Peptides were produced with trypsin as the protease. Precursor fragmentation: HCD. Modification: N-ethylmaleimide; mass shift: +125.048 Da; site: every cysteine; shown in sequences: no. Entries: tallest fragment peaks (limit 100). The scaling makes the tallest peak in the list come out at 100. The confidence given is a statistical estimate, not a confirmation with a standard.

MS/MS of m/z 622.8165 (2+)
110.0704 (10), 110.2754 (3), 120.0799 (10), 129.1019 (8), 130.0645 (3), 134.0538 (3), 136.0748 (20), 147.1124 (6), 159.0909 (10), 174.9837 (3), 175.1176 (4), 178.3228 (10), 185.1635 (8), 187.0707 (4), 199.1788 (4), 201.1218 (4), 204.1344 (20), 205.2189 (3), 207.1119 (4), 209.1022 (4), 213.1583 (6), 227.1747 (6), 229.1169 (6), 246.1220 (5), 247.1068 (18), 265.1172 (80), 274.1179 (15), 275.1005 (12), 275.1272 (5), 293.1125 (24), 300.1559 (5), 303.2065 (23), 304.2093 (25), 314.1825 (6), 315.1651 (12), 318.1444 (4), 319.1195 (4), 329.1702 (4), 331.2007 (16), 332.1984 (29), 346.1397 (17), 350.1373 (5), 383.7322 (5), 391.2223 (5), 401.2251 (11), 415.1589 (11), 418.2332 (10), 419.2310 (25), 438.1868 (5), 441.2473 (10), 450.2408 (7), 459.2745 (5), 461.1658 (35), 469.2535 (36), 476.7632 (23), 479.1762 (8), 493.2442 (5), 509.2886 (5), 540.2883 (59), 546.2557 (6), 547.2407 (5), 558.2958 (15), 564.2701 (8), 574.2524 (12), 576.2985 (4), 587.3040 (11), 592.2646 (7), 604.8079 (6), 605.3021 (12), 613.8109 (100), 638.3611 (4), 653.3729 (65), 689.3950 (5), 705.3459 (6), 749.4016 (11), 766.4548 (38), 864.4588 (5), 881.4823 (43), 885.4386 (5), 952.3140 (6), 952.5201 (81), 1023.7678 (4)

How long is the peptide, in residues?
11 amino acid residues.

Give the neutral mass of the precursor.
The m/z less the proton mass (1.00728), all multiplied by 2, is 1243.618 Da.

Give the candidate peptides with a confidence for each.
EYADLLAHQGK
Confidence: confident, 99%

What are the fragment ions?
* 147.1124 = y1
* 204.1344 = y2
* 469.2535 = y4
* 540.2883 = y5
* 653.3729 = y6
* 766.4548 = y7
* 383.7322 = y7^2+
* 881.4823 = y8
* 441.2473 = y8^2+
* 952.5201 = y9
* 476.7632 = y9^2+
* 558.2958 = y10^2+
* 293.1125 = b2
* 479.1762 = b4
* 592.2646 = b5
* 705.3459 = b6
* 129.1019 = y1-H2O
* 314.1825 = y3-H2O
* 315.1651 = y3-NH3
* 864.4588 = y8-NH3
* 275.1005 = b2-H2O
* 346.1397 = b3-H2O
* 461.1658 = b4-H2O
* 574.2524 = b5-H2O
* 265.1172 = a2
* 564.2701 = a5
* 613.8109 = precursor-H2O^2+
* 187.0707 = int. AD
* 199.1788 = int. LL-CO
* 201.1218 = int. DL-CO
* 209.1022 = int. AH
* 227.1747 = int. LL
* 229.1169 = int. DL
* 300.1559 = int. ADL
* 350.1373 = int. YAD
* 110.0704 = immonium H
* 136.0748 = immonium Y

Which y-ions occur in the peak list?
y1, y2, y4, y5, y6, y7, y8, y9 and y10.